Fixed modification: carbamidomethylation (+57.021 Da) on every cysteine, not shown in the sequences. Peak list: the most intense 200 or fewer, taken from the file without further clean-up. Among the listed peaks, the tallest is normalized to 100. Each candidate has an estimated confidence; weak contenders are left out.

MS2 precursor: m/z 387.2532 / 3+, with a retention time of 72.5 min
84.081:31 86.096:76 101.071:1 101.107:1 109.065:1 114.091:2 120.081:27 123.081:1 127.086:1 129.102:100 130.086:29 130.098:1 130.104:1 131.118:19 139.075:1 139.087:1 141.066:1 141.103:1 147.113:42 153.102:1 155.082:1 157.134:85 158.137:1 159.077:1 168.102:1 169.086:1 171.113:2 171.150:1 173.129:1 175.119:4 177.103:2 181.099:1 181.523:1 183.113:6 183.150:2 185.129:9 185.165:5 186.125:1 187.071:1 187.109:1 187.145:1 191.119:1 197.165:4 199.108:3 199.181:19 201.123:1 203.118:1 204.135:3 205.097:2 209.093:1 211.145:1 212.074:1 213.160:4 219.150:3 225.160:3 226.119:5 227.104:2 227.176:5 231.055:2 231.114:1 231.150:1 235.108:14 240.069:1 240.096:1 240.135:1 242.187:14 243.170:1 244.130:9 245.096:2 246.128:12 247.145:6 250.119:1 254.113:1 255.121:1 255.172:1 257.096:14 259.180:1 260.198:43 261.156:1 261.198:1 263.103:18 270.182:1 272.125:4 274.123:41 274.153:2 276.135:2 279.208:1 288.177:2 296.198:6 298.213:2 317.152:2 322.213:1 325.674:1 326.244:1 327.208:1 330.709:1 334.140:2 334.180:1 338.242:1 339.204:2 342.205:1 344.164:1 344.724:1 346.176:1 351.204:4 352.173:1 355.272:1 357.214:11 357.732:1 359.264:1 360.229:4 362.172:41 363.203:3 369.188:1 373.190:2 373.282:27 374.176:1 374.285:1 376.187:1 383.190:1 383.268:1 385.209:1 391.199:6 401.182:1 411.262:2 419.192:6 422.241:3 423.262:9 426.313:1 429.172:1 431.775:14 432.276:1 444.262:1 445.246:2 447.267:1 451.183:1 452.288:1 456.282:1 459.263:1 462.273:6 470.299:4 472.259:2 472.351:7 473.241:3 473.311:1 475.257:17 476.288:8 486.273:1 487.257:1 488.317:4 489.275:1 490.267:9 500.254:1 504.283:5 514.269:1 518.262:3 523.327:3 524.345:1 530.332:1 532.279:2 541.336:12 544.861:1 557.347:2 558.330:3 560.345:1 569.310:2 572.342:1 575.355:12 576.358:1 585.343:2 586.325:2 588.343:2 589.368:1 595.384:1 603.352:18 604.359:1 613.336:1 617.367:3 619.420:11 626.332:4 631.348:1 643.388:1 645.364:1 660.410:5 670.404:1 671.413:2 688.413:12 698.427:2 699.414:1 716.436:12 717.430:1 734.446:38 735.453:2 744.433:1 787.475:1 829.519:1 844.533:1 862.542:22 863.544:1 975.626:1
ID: AIIKDFVILK (near certain)
Cleavages seen: 9 of 9
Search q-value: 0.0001
Protein match: PGR5-like protein 1A (KIW84_042086, A0A9D4XBN5)
Position in protein: 293-302
Species: Pisum sativum
Observed mass: 1158.738 Da
Fragment annotation: y1-H2O+ (129.102), a2+ (157.134), imm(L/I) (86.096), y2+ (260.198), y1+ (147.113), int DFV (362.172), y6+ (734.446), imm(K-NH3) (84.081), y1-NH3+ (130.086), y3+ (373.282), imm(F) (120.081), y7+ (862.542), int II-CO (199.181), int DF (263.103), int DFVI (475.257), y2-H2O+ (242.187), y7++ (431.775), int DF-CO (235.108), y6-H2O+ (716.436), b5+ (541.336), y5+ (619.420), int IKD (357.214), int KDFV (490.267), y7-NH3++ (423.262), int KD (244.130), b2+ (185.129), y4+ (472.351), int KDF (391.199), int FV (247.145), int IKDF (504.283), int VI-CO (185.165), int II (227.176), int FVI (360.229), int IIKD (470.299), y8++ (488.317), int VI (213.160), int FV-CO (219.150), b5-H2O+ (523.327), b3+ (298.213), y6+ M+1 (735.453), y7+ M+1 (863.544), y3++ (187.145), y8+ (975.626), int VIL (326.244), y1-H2O+ M+1 (130.104), y7-H2O+ (844.533), y2-NH3+ (243.170), a2+ M+1 (158.137), y2+ M+1 (261.198), b4+ (426.313), b7+ (787.475), y3-H2O+ (355.272), int FVIL (473.311), imm(K) (101.107), y3+ M+1 (374.285), y7++ M+1 (432.276), y9++ (544.861)

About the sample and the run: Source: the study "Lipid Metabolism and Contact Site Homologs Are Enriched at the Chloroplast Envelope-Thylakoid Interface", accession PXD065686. Species of origin: Lathyrus oleraceus. Experimental condition: material: chloroplast membrane fraction; extract: sucrose gradient membrane fraction, in-gel tryptic digest. The protease here was trypsin. Acquired on Orbitrap Eclipse.